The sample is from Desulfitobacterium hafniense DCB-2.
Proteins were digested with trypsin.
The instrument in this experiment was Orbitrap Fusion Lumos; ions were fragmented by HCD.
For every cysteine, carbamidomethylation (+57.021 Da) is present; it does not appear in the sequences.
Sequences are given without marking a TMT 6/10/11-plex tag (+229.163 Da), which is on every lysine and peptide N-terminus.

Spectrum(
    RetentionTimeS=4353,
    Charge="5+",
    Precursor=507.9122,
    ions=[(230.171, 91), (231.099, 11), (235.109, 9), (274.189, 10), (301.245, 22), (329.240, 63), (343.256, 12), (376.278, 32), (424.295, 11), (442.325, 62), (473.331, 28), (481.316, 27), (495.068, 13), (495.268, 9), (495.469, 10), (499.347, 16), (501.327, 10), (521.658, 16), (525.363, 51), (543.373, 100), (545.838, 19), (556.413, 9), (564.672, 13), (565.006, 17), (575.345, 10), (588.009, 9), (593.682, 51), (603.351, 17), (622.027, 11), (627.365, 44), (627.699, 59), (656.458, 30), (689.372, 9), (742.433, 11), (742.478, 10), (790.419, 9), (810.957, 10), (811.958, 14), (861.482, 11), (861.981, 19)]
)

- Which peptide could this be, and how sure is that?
  VITLTSEKDENNKK [confident]

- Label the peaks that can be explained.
  230.171 [tag ion]; 301.245 [a1]; 329.240 [b1]; 376.278 [y1]; 424.295 [y3++]; 442.325 [b2]; 481.316 [y4++]; 521.658 [y7+++]; 525.363 [b3-H2O]; 543.373 [b3]; 545.838 [y5++]; 564.672 [y8+++]; 565.006 [y8+++ iso1]; 593.682 [y9+++]; 603.351 [y6++]; 627.365 [y10+++]; 627.699 [y10+++ iso1]; 656.458 [b4]; 689.372 [internal-SEKD]

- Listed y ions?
  y1, y3, y4, y5, y6, y7, y8, y9 and y10.

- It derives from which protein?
  4Fe-4S ferredoxin iron-sulfur binding domain protein (Dhaf_3746, B8FRK2), residues 62 to 75.